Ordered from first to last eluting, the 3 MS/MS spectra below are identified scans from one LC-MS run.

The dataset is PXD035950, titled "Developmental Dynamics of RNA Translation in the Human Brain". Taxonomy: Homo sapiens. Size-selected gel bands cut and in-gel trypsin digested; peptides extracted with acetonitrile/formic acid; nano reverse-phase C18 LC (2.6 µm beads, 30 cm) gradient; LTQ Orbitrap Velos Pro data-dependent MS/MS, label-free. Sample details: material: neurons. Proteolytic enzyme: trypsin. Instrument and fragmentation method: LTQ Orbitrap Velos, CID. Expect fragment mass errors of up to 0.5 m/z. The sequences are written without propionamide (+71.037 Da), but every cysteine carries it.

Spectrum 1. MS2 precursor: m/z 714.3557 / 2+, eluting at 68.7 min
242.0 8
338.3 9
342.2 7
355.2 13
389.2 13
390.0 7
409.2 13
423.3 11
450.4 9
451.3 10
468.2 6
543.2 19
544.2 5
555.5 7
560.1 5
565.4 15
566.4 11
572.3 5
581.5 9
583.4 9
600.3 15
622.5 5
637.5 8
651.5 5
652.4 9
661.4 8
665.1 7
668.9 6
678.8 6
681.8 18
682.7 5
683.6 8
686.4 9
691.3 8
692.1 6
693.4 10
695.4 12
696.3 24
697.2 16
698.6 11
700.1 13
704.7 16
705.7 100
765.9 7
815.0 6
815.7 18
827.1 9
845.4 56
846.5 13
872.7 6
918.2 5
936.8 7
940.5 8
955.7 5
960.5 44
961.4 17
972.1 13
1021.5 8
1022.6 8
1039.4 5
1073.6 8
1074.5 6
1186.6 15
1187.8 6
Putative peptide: QLLIDPEDDVRD (85%); else other (15%)
Molecular formula: C60H98N16O24
Neutral mass: 1426.697 Da
Termini: one end was not made by the enzyme
Assignments:
338.3 b3-NH3+
355.2 b3+
389.2 y3+
423.3 y7++
450.4 b4-H2O+
451.3 b4-NH3+
468.2 b4+
555.5 a5+
565.4 b5-H2O+
583.4 b5+
705.7 prec-H2O++
845.4 y7+
846.5 y7+ M+1
960.5 y8+
961.4 y8+ M+1
1021.5 b9-H2O+
1039.4 b9+
1073.6 y9+
1074.5 y9+ M+1
1186.6 y10+
1187.8 y10+ M+1

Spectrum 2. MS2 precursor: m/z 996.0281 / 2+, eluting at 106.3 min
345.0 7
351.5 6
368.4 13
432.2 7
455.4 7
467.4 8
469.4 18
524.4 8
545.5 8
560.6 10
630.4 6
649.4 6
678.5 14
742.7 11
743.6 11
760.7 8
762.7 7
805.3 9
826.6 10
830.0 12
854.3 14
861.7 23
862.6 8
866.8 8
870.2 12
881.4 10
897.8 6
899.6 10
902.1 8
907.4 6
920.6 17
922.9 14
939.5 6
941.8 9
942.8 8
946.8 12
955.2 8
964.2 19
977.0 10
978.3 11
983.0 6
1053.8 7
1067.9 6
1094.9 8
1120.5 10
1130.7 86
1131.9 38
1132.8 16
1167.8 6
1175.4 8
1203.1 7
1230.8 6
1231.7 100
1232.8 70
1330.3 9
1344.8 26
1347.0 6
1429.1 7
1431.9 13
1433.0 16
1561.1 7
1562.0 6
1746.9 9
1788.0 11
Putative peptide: AGGVFQSITPIEIDM[+15.9949]IVGK (99%)
Molecular formula: C89H147N21O28S
Taxon: Homo sapiens
Neutral mass: 1990.042 Da
Termini: one end was not made by the enzyme
Assignments:
432.2 b5+
545.5 y5-H2O+
560.6 b6+
630.4 b7-NH3+
678.5 y6+
742.7 b8-H2O+
760.7 b8+
854.3 y15++
861.7 b9+
862.6 b9+ M+1
920.6 y8+
1053.8 b11-H2O+
1130.7 y10+
1231.7 y11+
1232.8 y11+ M+1
1344.8 y12+
1429.1 b14+
1431.9 y13+
1788.0 b17+

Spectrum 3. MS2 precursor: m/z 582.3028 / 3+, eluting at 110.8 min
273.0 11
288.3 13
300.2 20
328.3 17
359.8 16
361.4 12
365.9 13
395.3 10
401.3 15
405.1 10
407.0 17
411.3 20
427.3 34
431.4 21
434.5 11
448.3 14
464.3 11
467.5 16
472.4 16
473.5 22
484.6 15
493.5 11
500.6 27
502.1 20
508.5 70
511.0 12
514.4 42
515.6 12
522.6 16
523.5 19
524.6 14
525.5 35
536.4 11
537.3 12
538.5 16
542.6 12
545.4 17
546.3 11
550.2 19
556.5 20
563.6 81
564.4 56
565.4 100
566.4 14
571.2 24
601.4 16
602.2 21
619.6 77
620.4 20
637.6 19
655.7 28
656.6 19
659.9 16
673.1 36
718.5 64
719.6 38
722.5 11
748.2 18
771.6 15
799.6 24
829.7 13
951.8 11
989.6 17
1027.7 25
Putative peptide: PAPEIFENEVM[+15.9949]ALLR (99%)
Molecular formula: C78H125N19O24S
Taxon: Homo sapiens
Neutral mass: 1743.887 Da
Assignments:
288.3 y2+
395.3 b4+
401.3 y3+
472.4 y4+
508.5 b5+
514.4 b9++
619.6 y5+
620.4 y5+ M+1
637.6 b11++ or b6-H2O+
655.7 b6+
673.1 b12++
718.5 y6+
719.6 y6+ M+1
1027.7 b9+